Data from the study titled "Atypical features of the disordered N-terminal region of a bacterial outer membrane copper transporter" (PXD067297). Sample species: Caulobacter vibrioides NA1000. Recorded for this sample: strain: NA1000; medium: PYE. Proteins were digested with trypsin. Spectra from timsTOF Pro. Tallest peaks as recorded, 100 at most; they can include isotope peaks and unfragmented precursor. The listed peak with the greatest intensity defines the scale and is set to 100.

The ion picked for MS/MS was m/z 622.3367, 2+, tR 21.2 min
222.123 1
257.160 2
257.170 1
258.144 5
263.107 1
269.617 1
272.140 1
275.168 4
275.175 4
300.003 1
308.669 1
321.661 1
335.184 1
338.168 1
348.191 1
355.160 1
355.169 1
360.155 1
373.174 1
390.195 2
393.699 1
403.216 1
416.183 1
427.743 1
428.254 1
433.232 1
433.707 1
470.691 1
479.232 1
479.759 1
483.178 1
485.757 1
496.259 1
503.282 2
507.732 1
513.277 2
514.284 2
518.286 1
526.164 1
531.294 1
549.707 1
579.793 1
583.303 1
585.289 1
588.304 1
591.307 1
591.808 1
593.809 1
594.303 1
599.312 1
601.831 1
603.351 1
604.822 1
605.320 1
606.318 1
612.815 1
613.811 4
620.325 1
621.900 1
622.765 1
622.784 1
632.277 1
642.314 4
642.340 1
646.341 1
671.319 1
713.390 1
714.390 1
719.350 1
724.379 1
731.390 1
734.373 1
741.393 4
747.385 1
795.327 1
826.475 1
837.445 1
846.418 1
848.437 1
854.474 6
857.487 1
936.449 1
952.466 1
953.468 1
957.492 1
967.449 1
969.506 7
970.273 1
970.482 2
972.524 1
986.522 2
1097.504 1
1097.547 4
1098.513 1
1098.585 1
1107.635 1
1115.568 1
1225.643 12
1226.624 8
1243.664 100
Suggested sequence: QRLDEVIDQK
Certainty: very strong, 99%
Other contenders: nothing close
Molecular formula: C52H90N16O19 | Intensity explained: 70% | Taxon: Caulobacter vibrioides
Fragment ions: {"257.160": "y2-H2O", "257.170": "a2", "258.144": "y2-NH3", "275.168": "y2", "321.661": "b5^2", "373.174": "y3-NH3", "390.195": "y3", "427.743": "b7^2", "496.259": "b4-NH3", "503.282": "y4", "513.277": "b4", "514.284": "b4 iso1", "613.811": "p-NH3^2", "642.314": "b5", "713.390": "y6-H2O", "731.390": "y6", "741.393": "b6", "826.475": "a7", "837.445": "b7-NH3", "846.418": "y7", "854.474": "b7", "952.466": "b8-NH3", "953.468": "b8-NH3 iso1", "969.506": "b8", "1097.547": "b9", "1098.585": "y9-NH3", "1243.664": "p"}